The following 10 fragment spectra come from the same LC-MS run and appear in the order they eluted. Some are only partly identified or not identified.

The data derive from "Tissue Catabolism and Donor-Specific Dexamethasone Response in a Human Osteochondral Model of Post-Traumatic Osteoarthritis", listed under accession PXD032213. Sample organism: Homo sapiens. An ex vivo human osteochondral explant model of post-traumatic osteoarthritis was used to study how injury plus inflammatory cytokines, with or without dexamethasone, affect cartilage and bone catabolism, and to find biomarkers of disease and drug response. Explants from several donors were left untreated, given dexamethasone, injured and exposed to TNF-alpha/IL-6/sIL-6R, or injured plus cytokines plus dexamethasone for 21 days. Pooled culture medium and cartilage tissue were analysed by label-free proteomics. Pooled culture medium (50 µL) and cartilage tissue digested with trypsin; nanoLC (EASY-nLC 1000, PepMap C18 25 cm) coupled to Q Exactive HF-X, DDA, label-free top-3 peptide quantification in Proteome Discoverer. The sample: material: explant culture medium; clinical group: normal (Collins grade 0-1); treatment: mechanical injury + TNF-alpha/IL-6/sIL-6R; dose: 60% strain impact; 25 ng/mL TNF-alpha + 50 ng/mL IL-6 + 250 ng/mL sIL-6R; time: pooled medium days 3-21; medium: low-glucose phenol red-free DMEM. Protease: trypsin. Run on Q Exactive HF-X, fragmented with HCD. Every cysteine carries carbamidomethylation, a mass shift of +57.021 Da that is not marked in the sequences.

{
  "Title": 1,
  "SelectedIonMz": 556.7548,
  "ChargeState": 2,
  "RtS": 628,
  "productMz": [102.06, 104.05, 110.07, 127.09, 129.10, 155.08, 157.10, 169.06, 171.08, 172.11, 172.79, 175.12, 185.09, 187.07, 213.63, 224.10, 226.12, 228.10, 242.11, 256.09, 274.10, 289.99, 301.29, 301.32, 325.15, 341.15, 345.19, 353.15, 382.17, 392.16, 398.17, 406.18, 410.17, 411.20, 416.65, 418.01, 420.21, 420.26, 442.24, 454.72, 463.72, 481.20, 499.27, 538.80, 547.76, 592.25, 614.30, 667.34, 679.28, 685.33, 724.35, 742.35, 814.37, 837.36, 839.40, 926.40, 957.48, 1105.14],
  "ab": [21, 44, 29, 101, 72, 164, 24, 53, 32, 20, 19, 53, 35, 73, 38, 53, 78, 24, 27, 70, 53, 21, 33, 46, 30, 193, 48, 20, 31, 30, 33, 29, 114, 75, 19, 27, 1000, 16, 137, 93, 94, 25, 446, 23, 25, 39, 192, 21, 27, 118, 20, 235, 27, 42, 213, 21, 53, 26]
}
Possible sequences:
1) EGSPGADGPP(+15.99)GR (leaning, 75%)
Neutral mass: 1111.495 Da
Interpreted peaks: 102.06 is a1; 127.09 is int PG-CO; 155.08 is int PG; 157.10 is int SP-CO; 169.06 is b2-H2O; 171.08 is int P(+15.99)G; 175.12 is y1; 185.09 is int SP; 187.07 is b2; 224.10 is int GSP-H2O; 226.12 is int PGA; 242.11 is int GSP; 256.09 is b3-H2O; 274.10 is b3; 325.15 is int GPP(+15.99)G; 341.15 is int PGAD; 345.19 is y3; 353.15 is b4-H2O; 398.17 is int PGADG; 410.17 is b5-H2O; 411.20 is y9-H2O++; 420.21 is y9++; 442.24 is y4; 454.72 is y10-H2O++; 463.72 is y10++; 481.20 is b6-H2O; 499.27 is y5; 614.30 is y6; 685.33 is y7; 742.35 is y8; 839.40 is y9

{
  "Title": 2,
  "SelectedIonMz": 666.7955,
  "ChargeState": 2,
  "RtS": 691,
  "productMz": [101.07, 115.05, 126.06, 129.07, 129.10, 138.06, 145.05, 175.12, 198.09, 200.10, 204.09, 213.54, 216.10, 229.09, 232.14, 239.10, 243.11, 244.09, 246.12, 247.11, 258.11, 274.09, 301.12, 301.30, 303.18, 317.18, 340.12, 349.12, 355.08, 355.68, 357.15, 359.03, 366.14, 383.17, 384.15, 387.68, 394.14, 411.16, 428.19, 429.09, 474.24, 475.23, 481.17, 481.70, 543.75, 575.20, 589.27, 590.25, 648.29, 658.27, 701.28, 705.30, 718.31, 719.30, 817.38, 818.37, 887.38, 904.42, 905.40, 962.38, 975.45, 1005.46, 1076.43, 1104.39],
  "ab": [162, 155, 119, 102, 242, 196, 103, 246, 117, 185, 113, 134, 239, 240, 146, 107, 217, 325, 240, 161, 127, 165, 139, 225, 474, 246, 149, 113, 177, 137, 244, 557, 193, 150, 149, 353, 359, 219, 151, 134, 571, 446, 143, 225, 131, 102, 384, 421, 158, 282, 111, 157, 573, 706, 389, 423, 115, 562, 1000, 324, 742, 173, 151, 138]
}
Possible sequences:
1) GGNQASVEN(+0.98)GN(+0.98)AGR (fairly confident, 90%)
Intensity explained: 36%; From protein: Extracellular superoxide dismutase [Cu-Zn] (SOD3, P08294); Neutral mass: 1331.576 Da
Interpreted peaks: 101.07 is immonium Q; 115.05 is b2; 175.12 is y1; 229.09 is b3; 232.14 is y2; 244.09 is int GN(+0.98)A; 301.12 is int GN(+0.98)AG; 303.18 is y3; 340.12 is b4-NH3; 357.15 is b4; 411.16 is b5-NH3; 428.19 is b5; 475.23 is y5; 543.75 is y11-H2O++; 590.25 is y6; 701.28 is y7-H2O; 719.30 is y7; 818.37 is y8; 905.40 is y9

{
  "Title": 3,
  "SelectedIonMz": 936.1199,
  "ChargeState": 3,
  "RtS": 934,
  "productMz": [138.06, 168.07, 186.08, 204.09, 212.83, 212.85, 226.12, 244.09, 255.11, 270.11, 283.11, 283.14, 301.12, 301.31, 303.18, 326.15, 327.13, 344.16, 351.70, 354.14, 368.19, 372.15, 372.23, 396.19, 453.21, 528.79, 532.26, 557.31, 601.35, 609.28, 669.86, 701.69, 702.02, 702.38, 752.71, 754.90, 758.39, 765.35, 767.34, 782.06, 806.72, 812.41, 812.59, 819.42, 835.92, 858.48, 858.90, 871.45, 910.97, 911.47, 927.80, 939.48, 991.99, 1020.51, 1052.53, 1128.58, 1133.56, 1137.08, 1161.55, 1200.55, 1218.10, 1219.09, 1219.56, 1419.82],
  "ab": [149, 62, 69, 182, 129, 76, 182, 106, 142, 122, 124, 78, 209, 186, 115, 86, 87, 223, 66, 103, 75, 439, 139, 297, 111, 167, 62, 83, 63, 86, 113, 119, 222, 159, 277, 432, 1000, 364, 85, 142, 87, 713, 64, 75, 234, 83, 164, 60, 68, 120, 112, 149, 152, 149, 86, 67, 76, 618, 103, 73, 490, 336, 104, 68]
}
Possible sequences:
1) STHTDGGGSSPAGEQEPSQHRTGAAVQR isolated at M+1 (tentative, 60%)
Neutral mass: 2805.338 Da (M+1 peak)
Interpreted peaks: 303.18 is y2; 326.15 is b3; 351.70 is y7++; 601.35 is y6; 702.38 is y7; 858.48 is y8; 911.47 is y17++

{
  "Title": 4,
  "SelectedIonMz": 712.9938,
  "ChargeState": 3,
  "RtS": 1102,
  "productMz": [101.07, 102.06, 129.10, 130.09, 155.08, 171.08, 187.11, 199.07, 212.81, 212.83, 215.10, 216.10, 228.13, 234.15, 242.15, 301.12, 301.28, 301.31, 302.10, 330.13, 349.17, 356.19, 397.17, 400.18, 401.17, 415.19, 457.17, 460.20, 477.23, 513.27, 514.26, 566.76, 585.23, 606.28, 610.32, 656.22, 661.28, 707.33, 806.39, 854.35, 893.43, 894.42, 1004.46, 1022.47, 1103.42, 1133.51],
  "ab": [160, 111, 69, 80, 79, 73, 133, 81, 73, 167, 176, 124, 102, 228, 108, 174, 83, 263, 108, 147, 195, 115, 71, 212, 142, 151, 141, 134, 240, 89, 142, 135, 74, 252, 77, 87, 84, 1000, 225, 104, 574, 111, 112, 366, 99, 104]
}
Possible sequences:
1) VDN(+0.98)ALQSGNSQESVTEQDSK (fairly confident, 90%)
Intensity explained: 69%; Neutral mass: 2135.960 Da
Interpreted peaks: 101.07 is immonium Q; 102.06 is immonium E; 129.10 is y1-H2O; 130.09 is y1-NH3; 187.11 is a2; 215.10 is b2; 216.10 is int QS; 234.15 is y2; 242.15 is int LQ; 302.10 is int DN(+0.98)A; 330.13 is b3; 349.17 is y3; 401.17 is b4; 415.19 is int DN(+0.98)AL; 460.20 is y4-NH3; 477.23 is y4; 514.26 is b5; 566.76 is y10-H2O++; 606.28 is y5; 707.33 is y6; 806.39 is y7; 893.43 is y8; 1004.46 is y9-H2O; 1022.47 is y9; 1133.51 is y10-NH3

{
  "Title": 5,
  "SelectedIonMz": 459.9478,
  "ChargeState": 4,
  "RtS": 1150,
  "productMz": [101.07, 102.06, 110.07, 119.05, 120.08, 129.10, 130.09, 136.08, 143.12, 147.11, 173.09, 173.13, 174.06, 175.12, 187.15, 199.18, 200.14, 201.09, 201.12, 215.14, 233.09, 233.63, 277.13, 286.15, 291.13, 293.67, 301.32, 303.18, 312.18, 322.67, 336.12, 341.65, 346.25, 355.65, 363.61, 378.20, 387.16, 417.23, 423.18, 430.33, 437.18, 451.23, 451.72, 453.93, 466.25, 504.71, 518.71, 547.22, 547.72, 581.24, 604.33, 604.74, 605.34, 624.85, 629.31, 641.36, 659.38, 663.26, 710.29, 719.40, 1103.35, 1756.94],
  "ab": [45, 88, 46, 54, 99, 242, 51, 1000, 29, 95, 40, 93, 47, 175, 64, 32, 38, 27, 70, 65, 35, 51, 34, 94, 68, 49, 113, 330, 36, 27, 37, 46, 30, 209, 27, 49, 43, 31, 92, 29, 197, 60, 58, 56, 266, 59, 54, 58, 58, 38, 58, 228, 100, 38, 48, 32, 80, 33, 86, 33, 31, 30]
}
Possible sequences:
1) DRN(+0.98)GHEYYGDYYQR (fairly confident, 95%)
Intensity explained: 58%; From protein: Augurin (ECRG4, Q9H1Z8); Neutral mass: 1835.762 Da
Interpreted peaks: 101.07 is immonium Q; 102.06 is immonium E; 110.07 is immonium H; 136.08 is immonium Y; 175.12 is y1; 233.63 is y3++; 286.15 is y2-NH3; 291.13 is b5++; 303.18 is y2; 336.12 is int YGD; 355.65 is b6++; 387.16 is b3; 437.18 is b7++; 466.25 is y3; 518.71 is b8++; 547.22 is b9++; 547.72 is b9++ isotope; 581.24 is b5; 604.74 is b10++; 629.31 is y4; 710.29 is b6

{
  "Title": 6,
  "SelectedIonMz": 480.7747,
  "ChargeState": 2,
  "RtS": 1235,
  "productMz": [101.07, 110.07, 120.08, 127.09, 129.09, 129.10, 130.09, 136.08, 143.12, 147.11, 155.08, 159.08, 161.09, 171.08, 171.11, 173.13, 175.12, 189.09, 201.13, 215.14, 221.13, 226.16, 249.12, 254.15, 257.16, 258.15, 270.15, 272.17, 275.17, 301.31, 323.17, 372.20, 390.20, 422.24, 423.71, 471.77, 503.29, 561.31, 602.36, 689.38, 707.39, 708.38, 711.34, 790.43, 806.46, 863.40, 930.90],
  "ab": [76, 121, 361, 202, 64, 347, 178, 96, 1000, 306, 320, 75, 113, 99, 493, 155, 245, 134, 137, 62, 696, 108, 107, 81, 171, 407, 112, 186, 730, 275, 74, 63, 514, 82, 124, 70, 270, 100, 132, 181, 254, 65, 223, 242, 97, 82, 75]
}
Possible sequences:
1) GLTSVIN(+0.98)QK (confident, 99%)
Intensity explained: 57%; From protein: L-lactate dehydrogenase B chain (LDHB, P07195); Neutral mass: 959.535 Da
Interpreted peaks: 101.07 is immonium Q; 129.10 is y1-H2O; 130.09 is y1-NH3; 143.12 is a2; 147.11 is y1; 161.09 is int TS-CO; 171.08 is int TS-H2O; 171.11 is b2; 189.09 is int TS; 215.14 is int LT; 254.15 is b3-H2O; 257.16 is y2-H2O; 258.15 is y2-NH3; 272.17 is b3; 275.17 is y2; 390.20 is y3; 471.77 is p-H2O++; 503.29 is y4; 602.36 is y5; 689.38 is y6; 790.43 is y7

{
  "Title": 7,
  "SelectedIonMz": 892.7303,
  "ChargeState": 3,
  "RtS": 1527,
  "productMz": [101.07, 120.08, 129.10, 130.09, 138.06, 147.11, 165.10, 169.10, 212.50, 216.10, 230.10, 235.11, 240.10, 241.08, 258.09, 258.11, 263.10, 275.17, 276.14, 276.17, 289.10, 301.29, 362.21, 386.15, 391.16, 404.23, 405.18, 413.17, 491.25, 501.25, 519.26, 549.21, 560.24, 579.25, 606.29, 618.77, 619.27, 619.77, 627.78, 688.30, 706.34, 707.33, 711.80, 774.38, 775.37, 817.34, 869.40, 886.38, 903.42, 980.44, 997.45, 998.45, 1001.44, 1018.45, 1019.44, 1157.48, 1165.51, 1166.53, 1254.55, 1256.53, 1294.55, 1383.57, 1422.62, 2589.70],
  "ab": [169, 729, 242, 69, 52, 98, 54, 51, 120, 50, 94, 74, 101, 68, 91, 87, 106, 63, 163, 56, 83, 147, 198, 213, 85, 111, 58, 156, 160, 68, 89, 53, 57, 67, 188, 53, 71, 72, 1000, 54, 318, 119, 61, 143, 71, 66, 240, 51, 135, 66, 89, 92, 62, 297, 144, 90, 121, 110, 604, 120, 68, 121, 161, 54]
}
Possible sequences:
1) KFQN(+0.98)SPAEDFQEPCQYSQESQK (fairly confident, 95%)
Intensity explained: 82%; From protein: Interleukin-6 receptor subunit alpha (IL6R, P08887); Neutral mass: 2675.169 Da
Interpreted peaks: 101.07 is immonium Q; 120.08 is immonium F; 129.10 is y1-H2O; 130.09 is y1-NH3; 147.11 is y1; 169.10 is int PA; 216.10 is int SQ; 235.11 is int DF-CO; 263.10 is int DF; 275.17 is y2; 276.14 is int FQ; 276.17 is b2; 289.10 is int CQ; 362.21 is y3; 386.15 is int PCQ; 391.16 is int FQN(+0.98); 404.23 is b3; 413.17 is int PAED; 491.25 is y4; 501.25 is b4-H2O; 519.26 is b4; 549.21 is int PCQY; 560.24 is int PAEDF; 579.25 is y9++; 606.29 is b5; 618.77 is y10-H2O++; 619.27 is y10-NH3++; 619.77 is y10-NH3++ isotope; 627.78 is y10++; 706.34 is y6; 711.80 is b12++; 774.38 is b7; 869.40 is y7; 886.38 is b8-NH3; 903.42 is b8; 980.44 is y8-NH3; 997.45 is y8; 1001.44 is b9-NH3; 1018.45 is b9; 1157.48 is y9; 1165.51 is b10; 1254.55 is y10; 1256.53 is b21-H2O++; 1383.57 is y11; 1422.62 is b12

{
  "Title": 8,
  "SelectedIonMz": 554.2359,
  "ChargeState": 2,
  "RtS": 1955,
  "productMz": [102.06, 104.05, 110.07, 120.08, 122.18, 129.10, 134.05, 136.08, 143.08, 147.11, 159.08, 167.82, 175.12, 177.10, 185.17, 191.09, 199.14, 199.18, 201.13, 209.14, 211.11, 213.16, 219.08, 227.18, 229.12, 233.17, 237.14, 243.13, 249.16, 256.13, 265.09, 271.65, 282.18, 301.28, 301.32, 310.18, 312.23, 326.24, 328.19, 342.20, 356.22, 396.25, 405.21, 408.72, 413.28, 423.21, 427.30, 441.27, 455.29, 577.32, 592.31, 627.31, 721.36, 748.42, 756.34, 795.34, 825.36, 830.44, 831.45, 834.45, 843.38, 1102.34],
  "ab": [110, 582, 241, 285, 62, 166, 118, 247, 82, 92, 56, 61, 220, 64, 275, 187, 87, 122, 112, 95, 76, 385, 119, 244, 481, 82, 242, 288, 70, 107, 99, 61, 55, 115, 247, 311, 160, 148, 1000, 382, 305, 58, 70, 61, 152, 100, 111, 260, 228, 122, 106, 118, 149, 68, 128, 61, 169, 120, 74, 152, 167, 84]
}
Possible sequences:
1) HVWFGESMD (fairly confident, 85%)
Intensity explained: 23%; From protein: Collagen alpha-1(III) chain (COL3A1, P02461); Neutral mass: 1106.457 Da; Specificity: one end was not made by the enzyme
Interpreted peaks: 102.06 is immonium E; 104.05 is immonium M; 110.07 is immonium H; 120.08 is immonium F; 134.05 is y1; 209.14 is a2; 237.14 is b2; 265.09 is y2; 405.21 is b3-H2O; 423.21 is b3; 627.31 is b5; 756.34 is b6; 825.36 is b7-H2O; 843.38 is b7

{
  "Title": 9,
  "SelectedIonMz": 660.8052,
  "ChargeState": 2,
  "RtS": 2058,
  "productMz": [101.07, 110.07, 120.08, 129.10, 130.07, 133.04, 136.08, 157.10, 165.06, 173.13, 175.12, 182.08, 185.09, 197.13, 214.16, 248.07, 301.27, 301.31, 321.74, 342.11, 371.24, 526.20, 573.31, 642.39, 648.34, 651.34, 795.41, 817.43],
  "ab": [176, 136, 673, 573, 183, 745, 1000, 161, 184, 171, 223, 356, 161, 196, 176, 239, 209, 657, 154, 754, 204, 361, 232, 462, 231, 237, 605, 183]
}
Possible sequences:
1) KFGVTDFPSCY (fairly confident, 90%)
Intensity explained: 61%; From protein: Sulfhydryl oxidase 1 (QSOX1, O00391); Neutral mass: 1319.596 Da; Specificity: one end was not made by the enzyme
Interpreted peaks: 120.08 is immonium F; 129.10 is int GV-CO; 133.04 is immonium C(cam); 136.08 is immonium Y; 157.10 is int GV; 182.08 is y1; 185.09 is int PS; 248.07 is int SC; 342.11 is y2; 526.20 is y4; 648.34 is b6; 795.41 is b7

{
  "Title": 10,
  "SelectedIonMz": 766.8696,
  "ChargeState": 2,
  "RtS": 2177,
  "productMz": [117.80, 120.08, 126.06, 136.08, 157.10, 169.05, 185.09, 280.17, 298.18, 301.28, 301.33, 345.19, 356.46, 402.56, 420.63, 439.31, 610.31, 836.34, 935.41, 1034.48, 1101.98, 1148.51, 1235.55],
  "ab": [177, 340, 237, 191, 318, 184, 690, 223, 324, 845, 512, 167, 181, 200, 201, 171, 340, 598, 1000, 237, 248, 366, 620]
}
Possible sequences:
1) SPLSNVVCEW(+31.99)GPR (leaning, 80%)
Neutral mass: 1531.725 Da
Interpreted peaks: 157.10 is a2; 185.09 is b2; 280.17 is b3-H2O; 298.18 is b3; 836.34 is y6; 935.41 is y7; 1034.48 is y8; 1148.51 is y9; 1235.55 is y10